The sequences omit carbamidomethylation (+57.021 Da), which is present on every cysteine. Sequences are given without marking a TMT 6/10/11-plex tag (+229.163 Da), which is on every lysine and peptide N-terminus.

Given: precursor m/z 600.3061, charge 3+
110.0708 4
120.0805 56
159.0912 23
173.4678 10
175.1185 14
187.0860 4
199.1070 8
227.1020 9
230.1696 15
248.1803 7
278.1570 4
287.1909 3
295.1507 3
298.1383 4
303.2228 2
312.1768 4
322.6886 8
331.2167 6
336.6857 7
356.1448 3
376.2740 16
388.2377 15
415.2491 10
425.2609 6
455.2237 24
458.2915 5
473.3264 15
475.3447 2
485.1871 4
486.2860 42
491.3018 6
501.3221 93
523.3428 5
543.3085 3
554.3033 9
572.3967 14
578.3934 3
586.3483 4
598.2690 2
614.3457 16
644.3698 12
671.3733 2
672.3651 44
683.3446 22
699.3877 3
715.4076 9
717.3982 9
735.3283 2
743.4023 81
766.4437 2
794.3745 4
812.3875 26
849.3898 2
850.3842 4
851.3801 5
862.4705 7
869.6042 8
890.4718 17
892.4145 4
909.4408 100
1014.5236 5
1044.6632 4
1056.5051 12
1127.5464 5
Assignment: GQAWAFPEEEIHR
Probability: 99%
Modifications: only the fixed ones
Calculated monoisotopic mass: 1797.9001 Da
Mass error: -2.0 ppm
Share of listed intensity explained: 67%
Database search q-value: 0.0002
From protein: BHLH domain-containing protein (CTHT_0009000, G0S073)
Order not fixed by the main ion series: none
Peak assignments:
110.0708 4 imm(H)
120.0805 56 imm(F)
159.0912 23 imm(W)
173.4678 10 ?
175.1185 14 y1
187.0860 4 ?
199.1070 8 internal PE-CO
227.1020 9 internal PE
230.1696 15 whole tag
248.1803 7 ?
278.1570 4 ?
287.1909 3 b1
295.1507 3 y2-NH3
298.1383 4 ?
303.2228 2 ?
312.1768 4 y2
322.6886 8 ?
331.2167 6 ?
336.6857 7 ?
356.1448 3 internal PEE
376.2740 16 ?
388.2377 15 ?
415.2491 10 b2
425.2609 6 y3
455.2237 24 y7 2+
458.2915 5 a3
473.3264 15 ?
475.3447 2 ?
485.1871 4 internal PEEE
486.2860 42 b3
491.3018 6 ?
501.3221 93 ?
523.3428 5 ?
543.3085 3 ?
554.3033 9 y4
572.3967 14 ?
578.3934 3 ?
586.3483 4 ?
598.2690 2 internal PEEEI
614.3457 16 ?
644.3698 12 a4
671.3733 2 ?
672.3651 44 b4
683.3446 22 y5
699.3877 3 ?
715.4076 9 a5
717.3982 9 ?
735.3283 2 internal PEEEIH
743.4023 81 b5
766.4437 2 ?
794.3745 4 y6-H2O
812.3875 26 y6
849.3898 2 ?
850.3842 4 ?
851.3801 5 ?
862.4705 7 a6
869.6042 8 ?
890.4718 17 b6
892.4145 4 y7-NH3
909.4408 100 y7
1014.5236 5 ?
1044.6632 4 ?
1056.5051 12 y8
1127.5464 5 y9

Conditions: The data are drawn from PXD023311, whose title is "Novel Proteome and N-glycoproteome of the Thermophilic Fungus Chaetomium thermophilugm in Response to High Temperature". The sample under study is from Thermochaetoides thermophila. Recorded for this sample: strain: CGMCC 3.17990; material: mycelium; medium: CCM medium; time: 3 days growth; temperature: 30, 50 and 55 °C mixed in one TMT set; fraction: 9. The enzyme used for digestion was trypsin. The measurements used Q Exactive Plus as the mass spectrometer and HCD for fragmentation.